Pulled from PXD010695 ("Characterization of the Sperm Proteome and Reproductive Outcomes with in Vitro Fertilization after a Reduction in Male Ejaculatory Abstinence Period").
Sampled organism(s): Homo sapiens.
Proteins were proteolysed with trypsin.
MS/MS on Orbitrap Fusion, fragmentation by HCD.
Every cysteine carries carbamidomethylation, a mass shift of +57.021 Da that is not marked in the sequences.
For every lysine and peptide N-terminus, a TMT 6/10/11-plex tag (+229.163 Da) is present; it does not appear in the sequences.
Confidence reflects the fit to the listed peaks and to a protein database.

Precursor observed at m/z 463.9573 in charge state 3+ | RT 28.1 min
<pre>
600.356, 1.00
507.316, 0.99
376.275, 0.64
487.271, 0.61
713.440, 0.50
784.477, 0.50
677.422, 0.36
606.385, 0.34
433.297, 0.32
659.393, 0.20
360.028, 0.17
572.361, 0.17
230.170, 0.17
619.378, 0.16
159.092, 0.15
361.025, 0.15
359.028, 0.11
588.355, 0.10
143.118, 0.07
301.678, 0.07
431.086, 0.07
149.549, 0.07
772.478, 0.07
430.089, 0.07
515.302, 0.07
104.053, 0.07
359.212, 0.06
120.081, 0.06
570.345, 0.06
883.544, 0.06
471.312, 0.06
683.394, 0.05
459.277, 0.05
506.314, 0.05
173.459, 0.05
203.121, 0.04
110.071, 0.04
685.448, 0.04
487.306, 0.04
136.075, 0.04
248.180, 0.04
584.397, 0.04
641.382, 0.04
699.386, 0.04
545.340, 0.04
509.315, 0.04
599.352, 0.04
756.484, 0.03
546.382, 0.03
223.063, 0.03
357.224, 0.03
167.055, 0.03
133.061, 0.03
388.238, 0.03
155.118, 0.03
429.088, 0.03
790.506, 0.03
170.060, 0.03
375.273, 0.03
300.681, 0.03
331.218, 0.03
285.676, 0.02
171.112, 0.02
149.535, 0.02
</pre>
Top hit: EQLLAVMK - 99%
Modifications: only the fixed ones
Calculated monoisotopic mass: 1388.8467 Da
Precursor mass error: +2.4 ppm
Intensity explained: 66%
Bond coverage: 7 of 7
Protein: Cilia- and flagella- associated protein 210 (CFAP210, Q0VFZ6)
Order not fixed by the main ion series: none
Peak assignments:
- 376.28: y1
- 507.32: y2
- 606.39: y3
- 677.42: y4
- 790.51: y5
- 359.21: b1
- 487.27: b2
- 600.36: b3
- 713.44: b4
- 784.48: b5
- 883.54: b6
- 331.22: a1
- 459.28: a2
- 572.36: a3
- 685.45: a4
- 756.48: a5
- 143.12: int. AV-CO
- 171.11: int. AV
- 104.05: imm M
- 230.17: cleaved tag